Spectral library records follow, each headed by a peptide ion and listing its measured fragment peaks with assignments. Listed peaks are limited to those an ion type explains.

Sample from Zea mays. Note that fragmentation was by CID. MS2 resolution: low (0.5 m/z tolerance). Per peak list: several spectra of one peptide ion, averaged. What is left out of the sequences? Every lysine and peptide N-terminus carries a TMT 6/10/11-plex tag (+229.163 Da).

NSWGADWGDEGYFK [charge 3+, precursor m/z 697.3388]
376.29  21 (y1)
505.44  2 (y2-H2O)
523.38  75 (y2)
524.42  4 (y2 iso1)
615.63  3 (y8²⁺)
617.28  8 (b3)
665.48  5 (b10-H2O²⁺)
702.75  9 (b11²⁺)
743.50  13 (y4)
745.36  8 (b5)
775.24  8 (b12-H2O²⁺)
784.26  100 (b12²⁺)
848.89  3 (b13-H2O²⁺)
857.78  38 (b13²⁺)
860.31  9 (b6)
872.38  3 (y5)
1044.51  2 (y7)
1046.41  12 (b7)
1103.54  3 (b8)
1218.53  4 (b9)
1404.58  8 (b11)
Chance of being right: 99%

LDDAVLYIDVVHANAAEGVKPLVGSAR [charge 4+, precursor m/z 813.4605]
573.45  18 (b3)
602.95  37 (y16³⁺)
606.97  32 (y10²⁺)
644.42  16 (b4)
668.99  21 (y18³⁺)
699.50  28 (y7)
700.56  15 (y7 iso1)
707.25  33 (y19³⁺ or y12²⁺)
742.72  26 (y13²⁺)
835.03  65 (y15²⁺)
856.41  100 (b6)
857.46  39 (b6 iso1)
893.87  20 (y24³⁺)
903.64  89 (y16²⁺)
953.07  49 (y17²⁺)
1002.64  26 (y18²⁺ or b25³⁺)
1019.46  47 (b7)
1020.52  35 (b7 iso1)
1060.12  30 (y19²⁺)
1116.75  16 (y20²⁺)
1132.74  11 (b8)
1198.31  13 (y21²⁺)
1247.69  21 (b9)
1445.71  16 (b11)
Chance of being right: 99%